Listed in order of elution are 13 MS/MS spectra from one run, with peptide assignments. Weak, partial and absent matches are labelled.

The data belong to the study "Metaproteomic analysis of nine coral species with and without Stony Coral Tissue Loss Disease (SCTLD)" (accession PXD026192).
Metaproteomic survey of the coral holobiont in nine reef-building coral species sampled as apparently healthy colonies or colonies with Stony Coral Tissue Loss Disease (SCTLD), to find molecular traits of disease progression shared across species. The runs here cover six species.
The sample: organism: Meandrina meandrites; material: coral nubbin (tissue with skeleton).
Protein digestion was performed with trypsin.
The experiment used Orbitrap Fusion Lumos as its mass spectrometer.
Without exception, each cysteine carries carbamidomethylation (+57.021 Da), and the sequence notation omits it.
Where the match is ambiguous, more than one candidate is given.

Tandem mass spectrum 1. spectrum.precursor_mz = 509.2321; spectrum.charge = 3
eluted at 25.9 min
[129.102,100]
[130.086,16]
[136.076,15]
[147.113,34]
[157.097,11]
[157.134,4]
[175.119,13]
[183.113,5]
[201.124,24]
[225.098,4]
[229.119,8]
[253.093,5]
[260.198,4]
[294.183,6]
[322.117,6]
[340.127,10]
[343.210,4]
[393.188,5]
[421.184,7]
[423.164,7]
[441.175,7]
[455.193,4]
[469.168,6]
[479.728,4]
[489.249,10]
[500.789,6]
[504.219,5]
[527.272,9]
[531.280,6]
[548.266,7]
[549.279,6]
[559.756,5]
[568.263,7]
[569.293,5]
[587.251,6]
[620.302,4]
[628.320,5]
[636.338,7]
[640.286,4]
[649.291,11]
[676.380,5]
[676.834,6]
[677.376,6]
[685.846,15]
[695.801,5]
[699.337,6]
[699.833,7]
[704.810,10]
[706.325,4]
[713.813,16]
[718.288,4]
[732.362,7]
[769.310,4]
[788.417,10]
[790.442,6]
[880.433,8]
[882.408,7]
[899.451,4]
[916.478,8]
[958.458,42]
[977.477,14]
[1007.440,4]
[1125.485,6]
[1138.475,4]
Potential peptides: {"VESDHPEYSSTFK": "very strong"}
Backbone bonds with an ion: 8 of 12
Cleavage: one end was not made by the enzyme
Fragment annotation:
| m/z | ion |
|---|---|
| 147.113 | y1 |
| 294.183 | y2 |
| 569.293 | y5 |
| 732.362 | y6 |
| 958.458 | y8 |
| 479.728 | y8++ |
| 548.266 | y9++ |
| 649.291 | y11++ |
| 713.813 | y12++ |
| 229.119 | b2 |
| 129.102 | y1-H2O |
| 130.086 | y1-NH3 |
| 640.286 | y11-H2O++ |
| 704.810 | y12-H2O++ |
| 201.124 | a2 |
| 322.117 | int SDH-H2O |
| 340.127 | int SDH |
| 469.168 | int ESDH |
| 136.076 | imm(Y) |

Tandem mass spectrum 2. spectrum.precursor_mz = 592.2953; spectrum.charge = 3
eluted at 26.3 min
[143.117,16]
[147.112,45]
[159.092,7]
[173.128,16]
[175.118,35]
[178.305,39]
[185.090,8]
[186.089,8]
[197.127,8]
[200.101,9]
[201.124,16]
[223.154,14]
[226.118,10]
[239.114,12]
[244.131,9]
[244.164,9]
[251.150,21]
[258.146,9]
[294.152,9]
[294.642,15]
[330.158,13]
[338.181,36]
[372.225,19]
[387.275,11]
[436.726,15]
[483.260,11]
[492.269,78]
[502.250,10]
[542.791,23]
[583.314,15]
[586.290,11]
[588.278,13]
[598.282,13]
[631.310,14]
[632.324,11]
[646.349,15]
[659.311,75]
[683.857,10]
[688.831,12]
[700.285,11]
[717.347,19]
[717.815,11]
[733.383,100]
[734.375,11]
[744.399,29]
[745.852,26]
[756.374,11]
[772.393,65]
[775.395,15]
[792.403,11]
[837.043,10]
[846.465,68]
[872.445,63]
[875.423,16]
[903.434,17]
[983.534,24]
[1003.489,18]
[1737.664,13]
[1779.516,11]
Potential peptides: {"RSSEQAIMPSNEVAQK": "strong"}
Backbone bonds with an ion: 6 of 15
Cleavage: one end was not made by the enzyme
Fragment annotation:
| m/z | ion |
|---|---|
| 147.112 | y1 |
| 775.395 | y7 |
| 872.445 | y8 |
| 436.726 | y8++ |
| 1003.489 | y9 |
| 502.250 | y9++ |
| 588.278 | b5 |
| 294.642 | b5++ |
| 659.311 | b6 |
| 330.158 | b6++ |
| 772.393 | b7 |
| 903.434 | b8 |
| 258.146 | y2-NH3 |
| 744.399 | a7 |
| 586.290 | prec-H2O+++ |
| 598.282 | int PSNEVA |

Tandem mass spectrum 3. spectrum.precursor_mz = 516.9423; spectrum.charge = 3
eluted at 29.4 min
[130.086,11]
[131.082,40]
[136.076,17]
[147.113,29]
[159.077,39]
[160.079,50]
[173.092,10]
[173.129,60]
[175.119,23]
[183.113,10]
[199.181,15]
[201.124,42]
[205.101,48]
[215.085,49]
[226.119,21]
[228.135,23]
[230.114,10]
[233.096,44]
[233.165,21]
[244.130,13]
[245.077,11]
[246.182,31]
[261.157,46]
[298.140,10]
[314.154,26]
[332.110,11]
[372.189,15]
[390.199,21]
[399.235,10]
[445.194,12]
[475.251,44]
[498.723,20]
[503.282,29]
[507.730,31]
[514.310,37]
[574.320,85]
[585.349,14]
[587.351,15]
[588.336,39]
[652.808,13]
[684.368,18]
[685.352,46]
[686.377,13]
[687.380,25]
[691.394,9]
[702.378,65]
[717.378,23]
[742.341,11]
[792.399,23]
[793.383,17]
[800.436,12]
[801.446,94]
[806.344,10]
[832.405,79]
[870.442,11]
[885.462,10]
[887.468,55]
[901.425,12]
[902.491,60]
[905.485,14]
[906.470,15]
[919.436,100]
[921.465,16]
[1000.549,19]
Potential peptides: {"ARNRM[+15.9949]TVQALENK as its M+2 isotope": "moderate", "ARN[+0.9840]RM[+15.9949]TVQALENK as its M+1 isotope": "very weak"}
Fragment annotation for the leading candidate:
| m/z | ion |
|---|---|
| 147.113 | y1 |
| 261.157 | y2 |
| 131.082 | y2++ |
| 390.199 | y3 |
| 503.282 | y4 |
| 574.320 | y5 |
| 702.378 | y6 |
| 801.446 | y7 |
| 902.491 | y8 |
| 130.086 | y1-NH3 |
| 244.130 | y2-NH3 |
| 372.189 | y3-H2O |
| 684.368 | y6-H2O |
| 685.352 | y6-NH3 |
| 885.462 | y8-NH3 |

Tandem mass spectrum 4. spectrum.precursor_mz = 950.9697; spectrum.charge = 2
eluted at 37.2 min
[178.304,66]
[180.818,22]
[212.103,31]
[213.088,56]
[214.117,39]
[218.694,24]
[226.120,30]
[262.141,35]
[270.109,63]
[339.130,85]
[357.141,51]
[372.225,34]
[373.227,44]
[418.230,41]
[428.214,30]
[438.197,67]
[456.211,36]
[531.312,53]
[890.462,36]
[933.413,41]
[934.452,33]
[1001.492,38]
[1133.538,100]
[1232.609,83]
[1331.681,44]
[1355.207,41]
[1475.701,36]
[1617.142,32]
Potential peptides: {"VNPDGSVVDQGSTNLGVN[+0.9840]K": "strong"}
Backbone bonds with an ion: 8 of 18
Fragment annotation:
| m/z | ion |
|---|---|
| 262.141 | y2 |
| 418.230 | y4 |
| 531.312 | y5 |
| 890.462 | y9 |
| 1133.538 | y11 |
| 1232.609 | y12 |
| 1331.681 | y13 |
| 214.117 | b2 |
| 1001.492 | y10-NH3 |
| 270.109 | int PDG |
| 357.141 | int PDGS |
| 456.211 | int PDGSV |

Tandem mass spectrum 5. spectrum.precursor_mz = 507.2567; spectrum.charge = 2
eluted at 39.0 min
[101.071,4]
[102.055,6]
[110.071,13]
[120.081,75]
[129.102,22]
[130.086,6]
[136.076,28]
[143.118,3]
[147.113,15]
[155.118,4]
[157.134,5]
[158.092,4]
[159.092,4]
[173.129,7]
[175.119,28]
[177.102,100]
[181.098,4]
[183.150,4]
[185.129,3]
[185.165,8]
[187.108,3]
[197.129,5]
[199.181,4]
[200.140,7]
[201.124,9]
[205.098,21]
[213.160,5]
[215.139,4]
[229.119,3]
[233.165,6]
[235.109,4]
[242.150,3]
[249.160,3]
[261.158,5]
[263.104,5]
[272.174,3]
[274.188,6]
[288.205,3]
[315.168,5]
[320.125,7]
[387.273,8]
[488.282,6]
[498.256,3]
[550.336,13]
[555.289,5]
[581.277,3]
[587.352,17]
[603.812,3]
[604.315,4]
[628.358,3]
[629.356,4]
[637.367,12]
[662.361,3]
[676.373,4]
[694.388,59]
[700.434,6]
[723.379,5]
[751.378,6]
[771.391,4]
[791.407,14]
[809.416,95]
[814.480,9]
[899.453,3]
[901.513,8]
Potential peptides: {"GFDGSYLVR": "very strong"}
Backbone bonds with an ion: 7 of 8
Fragment annotation:
| m/z | ion |
|---|---|
| 175.119 | y1 |
| 274.188 | y2 |
| 387.273 | y3 |
| 550.336 | y4 |
| 637.367 | y5 |
| 694.388 | y6 |
| 809.416 | y7 |
| 205.098 | b2 |
| 320.125 | b3 |
| 158.092 | y1-NH3 |
| 676.373 | y6-H2O |
| 791.407 | y7-H2O |
| 177.102 | a2 |
| 498.256 | prec-H2O++ |
| 185.165 | int LV-CO |
| 213.160 | int LV |
| 235.109 | int FD-CO |
| 263.104 | int FD |
| 120.081 | imm(F) |
| 136.076 | imm(Y) |

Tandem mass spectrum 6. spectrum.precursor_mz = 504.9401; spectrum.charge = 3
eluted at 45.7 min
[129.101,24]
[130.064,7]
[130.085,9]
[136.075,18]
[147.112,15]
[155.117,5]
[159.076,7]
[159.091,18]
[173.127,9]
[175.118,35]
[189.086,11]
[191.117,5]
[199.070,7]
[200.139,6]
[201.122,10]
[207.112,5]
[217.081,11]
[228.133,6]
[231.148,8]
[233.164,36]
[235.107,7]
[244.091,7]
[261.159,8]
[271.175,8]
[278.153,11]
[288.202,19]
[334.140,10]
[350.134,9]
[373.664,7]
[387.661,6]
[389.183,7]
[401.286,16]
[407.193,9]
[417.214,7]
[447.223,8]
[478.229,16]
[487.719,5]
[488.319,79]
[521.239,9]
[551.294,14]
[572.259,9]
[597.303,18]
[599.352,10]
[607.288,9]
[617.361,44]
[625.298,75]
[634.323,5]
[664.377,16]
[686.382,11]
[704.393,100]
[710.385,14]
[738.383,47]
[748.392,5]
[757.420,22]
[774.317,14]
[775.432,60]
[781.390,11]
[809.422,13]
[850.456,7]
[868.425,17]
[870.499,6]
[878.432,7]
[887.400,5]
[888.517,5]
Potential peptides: no confident match

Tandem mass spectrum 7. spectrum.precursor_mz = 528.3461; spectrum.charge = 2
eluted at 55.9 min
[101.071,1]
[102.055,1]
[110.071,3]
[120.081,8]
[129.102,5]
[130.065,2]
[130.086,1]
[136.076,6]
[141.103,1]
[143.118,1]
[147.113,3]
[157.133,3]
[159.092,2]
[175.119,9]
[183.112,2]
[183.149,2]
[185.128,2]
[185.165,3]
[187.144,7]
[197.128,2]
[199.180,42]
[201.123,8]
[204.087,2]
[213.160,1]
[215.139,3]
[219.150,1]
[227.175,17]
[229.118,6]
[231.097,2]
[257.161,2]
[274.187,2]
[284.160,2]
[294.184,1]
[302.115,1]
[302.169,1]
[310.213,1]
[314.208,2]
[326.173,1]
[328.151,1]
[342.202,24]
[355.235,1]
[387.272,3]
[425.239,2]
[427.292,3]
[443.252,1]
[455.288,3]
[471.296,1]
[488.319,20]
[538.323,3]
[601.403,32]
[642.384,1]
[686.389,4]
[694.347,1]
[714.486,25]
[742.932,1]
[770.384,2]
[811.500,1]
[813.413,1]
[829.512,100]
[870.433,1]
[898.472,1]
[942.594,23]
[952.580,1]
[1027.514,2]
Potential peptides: {"ILDLITIVR": "very strong"}
Backbone bonds with an ion: 8 of 8
Cleavage: one end was not made by the enzyme
Fragment annotation:
| m/z | ion |
|---|---|
| 175.119 | y1 |
| 274.187 | y2 |
| 387.272 | y3 |
| 488.319 | y4 |
| 601.403 | y5 |
| 714.486 | y6 |
| 829.512 | y7 |
| 942.594 | y8 |
| 227.175 | b2 |
| 342.202 | b3 |
| 455.288 | b4 |
| 257.161 | y2-NH3 |
| 471.296 | y4-NH3 |
| 811.500 | y7-H2O |
| 199.180 | a2 |
| 314.208 | a3 |
| 427.292 | a4 |
| 185.165 | int IV-CO |
| 187.144 | int IT-CO |
| 197.128 | int IT-H2O |
| 201.123 | int LD-CO |
| 213.160 | int IV |
| 215.139 | int IT |
| 229.118 | int LD |
| 443.252 | int DLIT |

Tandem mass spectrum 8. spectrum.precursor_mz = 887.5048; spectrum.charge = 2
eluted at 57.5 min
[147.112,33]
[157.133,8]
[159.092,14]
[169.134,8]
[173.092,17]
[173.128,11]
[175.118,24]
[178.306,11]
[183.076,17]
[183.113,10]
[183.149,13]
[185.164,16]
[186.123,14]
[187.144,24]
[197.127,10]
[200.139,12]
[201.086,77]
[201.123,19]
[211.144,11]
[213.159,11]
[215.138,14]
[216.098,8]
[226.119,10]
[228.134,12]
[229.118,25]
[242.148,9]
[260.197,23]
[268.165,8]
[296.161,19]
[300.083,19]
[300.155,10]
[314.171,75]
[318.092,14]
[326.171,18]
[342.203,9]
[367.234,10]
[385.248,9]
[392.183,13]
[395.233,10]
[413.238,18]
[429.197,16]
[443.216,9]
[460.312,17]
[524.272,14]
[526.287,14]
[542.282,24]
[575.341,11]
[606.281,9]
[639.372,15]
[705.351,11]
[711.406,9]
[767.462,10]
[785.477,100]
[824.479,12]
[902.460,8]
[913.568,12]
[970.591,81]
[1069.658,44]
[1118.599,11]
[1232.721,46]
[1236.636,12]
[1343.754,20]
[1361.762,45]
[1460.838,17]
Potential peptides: {"EALVEYVGKPLDSLLK": "very strong"}
Backbone bonds with an ion: 12 of 15
Cleavage: one end was not made by the enzyme
Fragment annotation:
| m/z | ion |
|---|---|
| 147.112 | y1 |
| 260.197 | y2 |
| 460.312 | y4 |
| 575.341 | y5 |
| 785.477 | y7 |
| 913.568 | y8 |
| 970.591 | y9 |
| 1069.658 | y10 |
| 1232.721 | y11 |
| 1361.762 | y12 |
| 1460.838 | y13 |
| 201.086 | b2 |
| 314.171 | b3 |
| 413.238 | b4 |
| 542.282 | b5 |
| 705.351 | b6 |
| 767.462 | y7-H2O |
| 1343.754 | y12-H2O |
| 183.076 | b2-H2O |
| 296.161 | b3-H2O |
| 395.233 | b4-H2O |
| 524.272 | b5-H2O |
| 173.092 | a2 |
| 173.128 | int SL-CO |
| 183.113 | int SL-H2O |
| 183.149 | int PL-CO |
| 185.164 | int LV-CO |
| 186.123 | int GK |
| 201.123 | int SL |
| 211.144 | int PL |
| 213.159 | int LV |
| 229.118 | int VE |
| 326.171 | int PLD |
| 342.203 | int LVE |
| 392.183 | int VEY |
| 526.287 | int PLDSL |
| 639.372 | int PLDSLL |

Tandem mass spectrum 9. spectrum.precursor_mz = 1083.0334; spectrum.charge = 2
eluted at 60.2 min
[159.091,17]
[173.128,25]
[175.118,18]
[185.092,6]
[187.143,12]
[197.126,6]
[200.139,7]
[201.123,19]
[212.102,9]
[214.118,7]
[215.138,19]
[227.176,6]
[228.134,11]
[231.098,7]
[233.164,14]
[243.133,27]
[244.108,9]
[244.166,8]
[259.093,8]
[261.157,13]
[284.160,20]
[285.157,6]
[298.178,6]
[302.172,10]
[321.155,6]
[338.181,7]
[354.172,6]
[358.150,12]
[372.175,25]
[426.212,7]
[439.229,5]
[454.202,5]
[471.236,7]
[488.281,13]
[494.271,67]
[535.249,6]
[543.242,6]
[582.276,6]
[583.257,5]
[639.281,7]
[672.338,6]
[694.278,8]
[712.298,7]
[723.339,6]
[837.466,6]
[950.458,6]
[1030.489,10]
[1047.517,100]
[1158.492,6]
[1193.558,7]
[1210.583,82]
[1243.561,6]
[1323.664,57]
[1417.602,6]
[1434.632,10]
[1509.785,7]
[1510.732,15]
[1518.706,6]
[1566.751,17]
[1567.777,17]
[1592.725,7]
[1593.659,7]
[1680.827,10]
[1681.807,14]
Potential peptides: {"IEELNGWIYPNINN[+0.9840]GVYR": "very strong"}
Backbone bonds with an ion: 11 of 17
Fragment annotation:
| m/z | ion |
|---|---|
| 175.118 | y1 |
| 338.181 | y2 |
| 494.271 | y4 |
| 723.339 | y6 |
| 950.458 | y8 |
| 1047.517 | y9 |
| 1210.583 | y10 |
| 1323.664 | y11 |
| 1566.751 | y13 |
| 243.133 | b2 |
| 372.175 | b3 |
| 321.155 | y2-NH3 |
| 1030.489 | y9-NH3 |
| 1193.558 | y10-NH3 |
| 582.276 | b5-NH3 |
| 215.138 | a2 |
| 200.139 | int LN-CO |
| 212.102 | int PN |
| 228.134 | int LN |
| 231.098 | int EE-CO |
| 244.108 | int GW |
| 259.093 | int EE |
| 285.157 | int LNG |
| 358.150 | int NGW |
| 439.229 | int PNIN |
| 471.236 | int LNGW |
| 159.091 | imm(W) |

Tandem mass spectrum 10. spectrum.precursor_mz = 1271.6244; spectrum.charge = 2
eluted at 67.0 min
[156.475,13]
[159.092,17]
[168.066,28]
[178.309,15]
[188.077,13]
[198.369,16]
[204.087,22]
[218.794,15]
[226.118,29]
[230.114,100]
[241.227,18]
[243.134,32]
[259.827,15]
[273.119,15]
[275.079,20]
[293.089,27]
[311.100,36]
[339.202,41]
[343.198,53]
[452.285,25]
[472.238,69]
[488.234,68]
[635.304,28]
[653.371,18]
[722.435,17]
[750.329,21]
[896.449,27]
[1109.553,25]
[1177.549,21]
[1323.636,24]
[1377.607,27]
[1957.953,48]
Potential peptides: {"TQLEIPQLLEAEDVNVDFPDEK": "strong"}
Backbone bonds with an ion: 9 of 21
Cleavage: one end was not made by the enzyme
Fragment annotation:
| m/z | ion |
|---|---|
| 488.234 | y4 |
| 635.304 | y5 |
| 750.329 | y6 |
| 1177.549 | y10 |
| 1377.607 | y12 |
| 1957.953 | y17 |
| 230.114 | b2 |
| 343.198 | b3 |
| 472.238 | b4 |
| 226.118 | int PQ |
| 243.134 | int LE |
| 339.202 | int IPQ |
| 452.285 | int IPQL |

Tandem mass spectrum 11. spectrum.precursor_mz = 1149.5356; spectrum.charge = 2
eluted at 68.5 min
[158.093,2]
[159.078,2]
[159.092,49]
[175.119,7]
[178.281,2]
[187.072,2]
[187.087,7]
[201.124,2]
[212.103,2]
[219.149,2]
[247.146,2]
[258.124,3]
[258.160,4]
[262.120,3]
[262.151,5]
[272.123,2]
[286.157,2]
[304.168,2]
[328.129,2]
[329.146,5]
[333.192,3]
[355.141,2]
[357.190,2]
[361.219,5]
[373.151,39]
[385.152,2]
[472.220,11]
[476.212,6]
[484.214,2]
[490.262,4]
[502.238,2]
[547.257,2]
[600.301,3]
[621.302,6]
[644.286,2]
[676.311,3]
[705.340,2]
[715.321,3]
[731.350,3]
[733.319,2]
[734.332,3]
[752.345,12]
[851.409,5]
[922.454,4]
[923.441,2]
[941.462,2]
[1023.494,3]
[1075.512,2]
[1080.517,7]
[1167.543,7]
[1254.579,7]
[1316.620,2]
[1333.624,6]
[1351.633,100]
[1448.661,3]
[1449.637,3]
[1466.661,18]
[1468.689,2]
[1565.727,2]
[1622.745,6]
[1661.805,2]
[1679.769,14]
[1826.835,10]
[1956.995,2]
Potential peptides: no reliable match

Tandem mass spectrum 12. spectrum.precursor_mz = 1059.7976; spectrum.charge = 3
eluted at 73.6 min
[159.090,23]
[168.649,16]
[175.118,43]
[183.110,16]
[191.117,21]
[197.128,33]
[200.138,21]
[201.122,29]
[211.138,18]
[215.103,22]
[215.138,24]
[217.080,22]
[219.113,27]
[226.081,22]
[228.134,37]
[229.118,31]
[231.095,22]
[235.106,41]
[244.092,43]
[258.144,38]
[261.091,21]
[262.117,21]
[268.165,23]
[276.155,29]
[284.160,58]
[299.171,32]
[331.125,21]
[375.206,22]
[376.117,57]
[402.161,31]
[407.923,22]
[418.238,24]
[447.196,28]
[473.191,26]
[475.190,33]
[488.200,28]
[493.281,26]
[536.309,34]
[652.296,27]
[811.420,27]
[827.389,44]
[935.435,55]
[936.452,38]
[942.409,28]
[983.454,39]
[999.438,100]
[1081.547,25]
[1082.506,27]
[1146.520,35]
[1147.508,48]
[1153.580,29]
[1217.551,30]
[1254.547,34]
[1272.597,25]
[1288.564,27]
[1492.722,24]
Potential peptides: {"MEDVEEFFNLASNEAYAAFGDGSM[+15.9949]FIEK": "strong"}
Backbone bonds with an ion: 12 of 27
Fragment annotation:
| m/z | ion |
|---|---|
| 276.155 | y2 |
| 536.309 | y4 |
| 827.389 | y7 |
| 942.409 | y8 |
| 999.438 | y9 |
| 1146.520 | y10 |
| 1217.551 | y11 |
| 1288.564 | y12 |
| 261.091 | b2 |
| 376.117 | b3 |
| 475.190 | b4 |
| 1254.547 | b10 |
| 258.144 | y2-H2O |
| 299.171 | int NLA |
| 331.125 | int SNE |
| 402.161 | int ASNE |
| 473.191 | int EDVE |

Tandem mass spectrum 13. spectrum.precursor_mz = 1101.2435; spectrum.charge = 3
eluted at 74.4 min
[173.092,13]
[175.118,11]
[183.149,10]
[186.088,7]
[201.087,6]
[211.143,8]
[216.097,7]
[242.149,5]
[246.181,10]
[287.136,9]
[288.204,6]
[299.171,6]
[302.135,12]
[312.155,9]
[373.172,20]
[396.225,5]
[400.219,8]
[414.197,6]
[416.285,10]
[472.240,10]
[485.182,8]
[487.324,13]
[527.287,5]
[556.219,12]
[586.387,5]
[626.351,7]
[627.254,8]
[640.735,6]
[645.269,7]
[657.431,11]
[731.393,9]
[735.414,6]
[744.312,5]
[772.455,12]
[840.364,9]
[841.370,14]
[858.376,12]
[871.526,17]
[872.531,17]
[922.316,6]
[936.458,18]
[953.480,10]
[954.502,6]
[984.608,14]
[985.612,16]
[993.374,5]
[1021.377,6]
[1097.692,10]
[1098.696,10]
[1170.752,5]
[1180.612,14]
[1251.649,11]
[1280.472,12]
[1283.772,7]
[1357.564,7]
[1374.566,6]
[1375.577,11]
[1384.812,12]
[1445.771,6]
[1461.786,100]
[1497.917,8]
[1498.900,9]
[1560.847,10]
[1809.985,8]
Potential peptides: {"EGM[+15.9949]GQAANVTNDTALDTVITN[+0.9840]ALIVDAVAGVIK": "weak", "EGM[+15.9949]GQAANVTNDTALDTVITNALIVDAVAGVIK as its M+1 isotope": "very weak"}
Fragment annotation for the leading candidate:
| m/z | ion |
|---|---|
| 416.285 | y4 |
| 487.324 | y5 |
| 586.387 | y6 |
| 657.431 | y7 |
| 772.455 | y8 |
| 871.526 | y9 |
| 984.608 | y10 |
| 1097.692 | y11 |
| 1283.772 | y13 |
| 1384.812 | y14 |
| 872.531 | y9 13C |
| 985.612 | y10 13C |
| 1098.696 | y11 13C |